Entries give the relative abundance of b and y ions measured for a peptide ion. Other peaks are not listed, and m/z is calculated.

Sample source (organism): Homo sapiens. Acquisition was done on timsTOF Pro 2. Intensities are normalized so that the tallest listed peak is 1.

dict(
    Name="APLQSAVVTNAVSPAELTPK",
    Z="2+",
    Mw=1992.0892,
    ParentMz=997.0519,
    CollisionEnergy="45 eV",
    productMz=[568.309, 587.340, 766.446, 981.536, 1012.567, 1227.658],
    I=[0.80, 0.76, 0.60, 0.61, 1.00, 0.52],
    label=["b6", "y5", "b8", "b10", "y10", "y12"]
)

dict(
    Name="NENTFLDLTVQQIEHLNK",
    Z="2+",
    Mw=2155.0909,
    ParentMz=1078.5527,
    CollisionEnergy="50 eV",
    productMz=[244.093, 261.156, 459.183, 511.299, 606.252, 640.341, 719.336, 753.425, 834.363, 881.484, 947.447, 1009.543, 1048.495, 1108.611, 1209.659, 1275.622, 1322.743, 1437.770, 1550.854, 1645.807],
    I=[0.95, 0.49, 0.84, 0.72, 0.36, 1.00, 0.46, 0.28, 0.59, 0.62, 0.53, 0.99, 0.45, 0.31, 0.58, 0.17, 0.41, 0.28, 0.36, 0.43],
    label=["b2", "y2", "b4", "y4", "b5", "y5", "b6", "y6", "b7", "y7", "b8", "y8", "b9", "y9", "y10", "b11", "y11", "y12", "y13", "b14"]
)

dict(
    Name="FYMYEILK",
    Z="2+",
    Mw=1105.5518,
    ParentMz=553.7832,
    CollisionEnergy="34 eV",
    productMz=[260.197, 311.139, 373.281, 502.324, 665.387, 796.427, 959.491],
    I=[0.45, 0.35, 0.91, 0.44, 0.60, 1.00, 0.68],
    label=["y2", "b2", "y3", "y4", "y5", "y6", "y7"]
)

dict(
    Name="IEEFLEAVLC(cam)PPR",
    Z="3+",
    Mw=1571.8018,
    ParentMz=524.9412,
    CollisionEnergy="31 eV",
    productMz=[369.224, 519.245, 529.255, 632.329, 642.339, 931.477],
    I=[0.51, 0.98, 1.00, 0.36, 0.51, 0.17],
    label=["y3", "b4", "y4", "b5", "y5", "b8"]
)

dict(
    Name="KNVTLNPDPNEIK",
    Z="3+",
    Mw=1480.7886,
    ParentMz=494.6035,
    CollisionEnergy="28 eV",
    productMz=[406.711, 443.261, 556.345, 600.335, 670.388, 715.362, 812.415, 926.458],
    I=[0.64, 0.52, 0.77, 0.68, 0.51, 0.49, 1.00, 0.42],
    label=["y7(2+)", "b4", "b5", "y5", "b6", "y6", "y7", "y8"]
)